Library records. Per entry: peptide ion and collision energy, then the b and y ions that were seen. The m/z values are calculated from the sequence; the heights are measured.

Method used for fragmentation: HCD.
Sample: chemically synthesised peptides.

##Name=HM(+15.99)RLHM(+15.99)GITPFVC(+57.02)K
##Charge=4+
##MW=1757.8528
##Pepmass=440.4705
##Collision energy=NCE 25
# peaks
#1 147.1128|5 [y1]
#2 203.6096|1 [y3²⁺]
#3 221.1050|1 [b3²⁺]
#4 280.1319|2 [b6³⁺]
#5 285.1016|1 [b2]
#6 299.1390|9 [b7³⁺]
#7 307.1435|35 [y2]
#8 325.6702|100 [y5²⁺]
#9 336.8337|4 [b8³⁺]
#10 346.1765|6 [b5²⁺]
#11 370.5163|34 [b9³⁺]
#12 376.1940|7 [y6²⁺]
#13 402.8672|8 [b10³⁺]
#14 406.2119|49 [y3]
#15 419.6942|8 [b6²⁺]
#16 440.2264|5 [y11³⁺]
#17 441.2027|2 [b3]
#18 448.2049|50 [b7²⁺]
#19 492.2601|1 [y12³⁺]
#20 504.7469|73 [b8²⁺]
#21 534.7645|1 [y9²⁺]
#22 538.2563|1 [b13³⁺]
#23 541.2719|3 [y13³⁺]
#24 553.2803|49 [y4]
#25 554.2867|13 [b4]
#26 555.2708|51 [b9²⁺]
#27 603.7972|1 [b10²⁺]
#28 650.3331|91 [y5]
#29 677.3314|5 [b11²⁺]
#30 691.3457|2 [b5]
#31 751.3807|6 [y6]

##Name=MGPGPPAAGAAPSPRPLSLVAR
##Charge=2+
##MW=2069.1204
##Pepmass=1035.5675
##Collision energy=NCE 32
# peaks
#1 175.1190|100 [y1]
#2 189.0692|3 [b2]
#3 246.1561|10 [y2]
#4 286.1220|9 [b3]
#5 343.1435|16 [b4]
#6 345.2245|6 [y3]
#7 440.1962|21 [b5]
#8 458.3085|4 [y4]
#9 537.2490|3 [b6]
#10 545.3406|7 [y5]
#11 596.8617|18 [y11²⁺]
#12 608.2861|15 [b7]
#13 632.3802|9 [y12²⁺]
#14 667.8988|6 [y13²⁺]
#15 679.3232|20 [b8]
#16 696.4095|11 [y14²⁺]
#17 731.9281|11 [y15²⁺]
#18 736.3447|4 [b9]
#19 755.4774|48 [y7]
#20 807.3818|12 [b10]
#21 815.9730|3 [y17²⁺]
#22 864.4994|64 [y18²⁺]
#23 878.4189|22 [b11]
#24 893.0101|6 [y19²⁺]
#25 912.9931|5 [b20²⁺]
#26 941.5365|73 [y20²⁺]
#27 970.0472|32 [y21²⁺]
#28 1008.6313|10 [y9]
#29 1062.5037|3 [b13]
#30 1192.7161|11 [y11]
#31 1263.7532|4 [y12]
#32 1315.6576|14 [b15]
#33 1391.8118|6 [y14]
#34 1462.8489|4 [y15]
#35 1630.9387|5 [y17]
#36 1896.0160|19 [b21]

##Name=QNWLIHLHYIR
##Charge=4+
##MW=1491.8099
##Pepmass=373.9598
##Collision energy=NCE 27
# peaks
#1 175.1190|15 [y1]
#2 226.1368|8 [y3²⁺]
#3 243.1088|2 [b2]
#4 280.1609|10 [y6³⁺]
#5 288.2030|23 [y2]
#6 294.6663|14 [y4²⁺]
#7 317.8556|11 [y7³⁺]
#8 351.2083|14 [y5²⁺]
#9 355.5503|10 [y8³⁺]
#10 417.5768|2 [y9³⁺]
#11 419.7378|100 [y6²⁺]
#12 429.1881|3 [b3]
#13 451.2664|42 [y3]
#14 476.2798|46 [y7²⁺]
#15 532.8218|22 [y8²⁺]
#16 542.2722|1 [b4]
#17 588.3253|57 [y4]
#18 625.8615|3 [y9²⁺]
#19 701.4093|44 [y5]
#20 838.4683|10 [y6]
#21 951.5523|2 [y7]

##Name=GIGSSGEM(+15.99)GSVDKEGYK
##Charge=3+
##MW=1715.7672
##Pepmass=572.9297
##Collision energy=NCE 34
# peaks
#1 147.1128|25 [y1]
#2 171.1128|51 [b2]
#3 228.1343|11 [b3]
#4 310.1761|10 [y2]
#5 312.6712|1 [y5²⁺]
#6 315.1663|2 [b4]
#7 367.1976|32 [y3]
#8 370.1847|1 [y6²⁺]
#9 402.1983|1 [b5]
#10 419.7189|1 [y7²⁺]
#11 463.2349|2 [y8²⁺]
#12 491.7456|5 [y9²⁺]
#13 496.2402|18 [y4]
#14 565.2634|28 [y10²⁺]
#15 611.2744|1 [b13²⁺]
#16 624.3351|26 [y5]
#17 629.7846|8 [y11²⁺]
#18 658.2953|36 [y12²⁺]
#19 701.8114|45 [y13²⁺]
#20 704.3065|3 [b15²⁺]
#21 739.3621|25 [y6]
#22 745.3274|18 [y14²⁺]
#23 773.8381|100 [y15²⁺]
#24 838.4305|16 [y7]
#25 925.4625|12 [y8]
#26 982.4840|43 [y9]
#27 1093.4467|1 [b12]
#28 1129.5194|14 [y10]
#29 1258.5620|2 [y11]
#30 1315.5835|3 [y12]

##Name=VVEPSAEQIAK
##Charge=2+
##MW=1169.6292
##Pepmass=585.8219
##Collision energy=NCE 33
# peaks
#1 147.1128|30 [y1]
#2 199.1441|68 [b2]
#3 218.1499|11 [y2]
#4 328.1867|12 [b3]
#5 422.2322|50 [y8²⁺]
#6 459.2926|13 [y4]
#7 588.3351|13 [y5]
#8 659.3723|5 [y6]
#9 746.4043|23 [y7]
#10 843.4570|100 [y8]
#11 972.4996|29 [y9]
#12 1071.5681|5 [y10]

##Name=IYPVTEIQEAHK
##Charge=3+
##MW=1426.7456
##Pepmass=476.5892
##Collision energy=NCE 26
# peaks
#1 147.1128|2 [y1]
#2 277.1547|16 [b2]
#3 284.1717|3 [y2]
#4 306.6586|1 [y5²⁺]
#5 355.2088|3 [y3]
#6 363.2007|1 [y6²⁺]
#7 427.7220|1 [y7²⁺]
#8 478.2458|7 [y8²⁺]
#9 484.2514|4 [y4]
#10 527.7800|4 [y9²⁺]
#11 576.3064|100 [y10²⁺]
#12 612.3100|5 [y5]
#13 657.8381|9 [y11²⁺]
#14 703.3661|1 [b6]
#15 725.3940|5 [y6]
#16 854.4366|5 [y7]
#17 955.4843|26 [y8]
#18 1054.5527|3 [y9]

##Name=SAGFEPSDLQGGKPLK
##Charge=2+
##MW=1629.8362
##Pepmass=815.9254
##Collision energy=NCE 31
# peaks
#1 147.1128|12 [y1]
#2 159.0764|12 [b2]
#3 216.0979|30 [b3]
#4 260.1969|3 [y2]
#5 357.2496|24 [y3]
#6 363.1663|12 [b4]
#7 485.3446|4 [y4]
#8 492.2089|9 [b5]
#9 521.7982|3 [y10²⁺]
#10 542.3661|4 [y5]
#11 570.3246|30 [y11²⁺]
#12 599.3875|19 [y6]
#13 634.8459|3 [y12²⁺]
#14 727.4461|8 [y7]
#15 736.8908|2 [y14²⁺]
#16 772.4094|2 [y15²⁺]
#17 840.5302|16 [y8]
#18 955.5571|6 [y9]
#19 1042.5891|9 [y10]
#20 1139.6418|100 [y11]
#21 1268.6844|12 [y12]
#22 1415.7529|2 [y13]
#23 1472.7744|2 [y14]

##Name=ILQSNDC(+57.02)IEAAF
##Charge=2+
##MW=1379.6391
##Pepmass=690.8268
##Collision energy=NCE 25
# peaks
#1 166.0863|94 [y1]
#2 227.1754|27 [b2]
#3 237.1234|100 [y2]
#4 831.3665|59 [b7]
#5 944.4506|42 [b8]
#6 1073.4932|97 [b9]
#7 1144.5303|55 [b10]

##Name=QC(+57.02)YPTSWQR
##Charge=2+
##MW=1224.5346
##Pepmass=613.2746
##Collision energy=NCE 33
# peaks
#1 175.1190|9 [y1]
#2 289.0965|20 [b2]
#3 303.1775|5 [y2]
#4 339.1719|1 [y5²⁺]
#5 387.6983|24 [y6²⁺]
#6 452.1598|6 [b3]
#7 469.2299|4 [y7²⁺]
#8 489.2568|7 [y3]
#9 576.2889|14 [y4]
#10 677.3365|17 [y5]
#11 774.3893|100 [y6]
#12 937.4526|37 [y7]
#13 1051.4302|1 [b8]
#14 1097.4833|5 [y8]